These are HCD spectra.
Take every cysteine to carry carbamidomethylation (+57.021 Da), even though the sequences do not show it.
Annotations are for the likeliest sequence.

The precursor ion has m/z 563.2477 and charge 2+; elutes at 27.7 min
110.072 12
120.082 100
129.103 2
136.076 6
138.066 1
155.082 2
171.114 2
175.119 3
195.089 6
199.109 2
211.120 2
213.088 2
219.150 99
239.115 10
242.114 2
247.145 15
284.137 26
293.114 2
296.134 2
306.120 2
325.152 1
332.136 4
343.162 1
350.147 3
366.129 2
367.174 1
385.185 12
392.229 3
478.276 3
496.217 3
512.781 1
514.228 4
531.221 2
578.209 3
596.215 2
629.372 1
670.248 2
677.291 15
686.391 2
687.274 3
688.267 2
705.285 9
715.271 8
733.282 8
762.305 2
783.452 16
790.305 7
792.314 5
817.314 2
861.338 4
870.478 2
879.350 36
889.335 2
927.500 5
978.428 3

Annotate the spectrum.
284.137 [y3]; 385.185 [y4]; 514.228 [y5]; 677.291 [y6]; 792.314 [y7]; 879.350 [y8]; 978.428 [y9]; 247.145 [b2]; 367.174 [y4-H2O]; 496.217 [y5-H2O]; 861.338 [y8-H2O]; 219.150 [a2]; 195.089 [internal HG]; 211.120 [internal TH-CO]; 239.115 [internal TH]; 293.114 [internal YE]; 296.134 [internal THG]; 366.129 [internal SDY]; 531.221 [internal YETH]; 110.072 [imm. H]; 120.082 [imm. F]; 136.076 [imm. Y]

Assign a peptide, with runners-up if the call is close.
FVSDYETHGA [very high]

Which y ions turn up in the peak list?
y3, y4, y5, y6, y7, y8 and y9.

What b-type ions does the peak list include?
b2.

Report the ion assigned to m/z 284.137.
What appears at m/z 284.137 is y3, namely the last 3 residues (HGA), charge 1+.

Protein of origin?
Neuropilin-1 (NRP1, O14786), residues 123 to 132.